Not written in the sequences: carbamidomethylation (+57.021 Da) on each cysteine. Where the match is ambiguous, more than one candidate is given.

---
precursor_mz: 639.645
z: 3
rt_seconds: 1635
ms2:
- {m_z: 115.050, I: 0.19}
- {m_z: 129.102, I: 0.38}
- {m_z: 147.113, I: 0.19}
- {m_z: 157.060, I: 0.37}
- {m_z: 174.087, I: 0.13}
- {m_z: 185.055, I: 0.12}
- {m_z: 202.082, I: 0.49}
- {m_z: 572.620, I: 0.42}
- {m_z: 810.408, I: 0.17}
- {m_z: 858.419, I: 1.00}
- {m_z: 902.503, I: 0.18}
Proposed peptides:
* SNPSENEEKEAQSQIVK, probability 60%
Ion assignments: 858.419 y15 2+; 202.082 b2; 572.620 y15 3+; 129.102 y1-H2O; 147.113 y1; 902.503 y8; 174.087 a2; 185.055 b2-NH3

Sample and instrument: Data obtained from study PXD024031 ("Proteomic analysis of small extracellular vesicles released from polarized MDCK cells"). The sample was prepared from Canis lupus familiaris. Recorded for this sample: strain: MDCK; material: small extracellular vesicles (100,000 g pellet) from conditioned medium; medium: culture medium without fetal bovine serum. Enzyme: trypsin. Mass spectrometer: Q Exactive.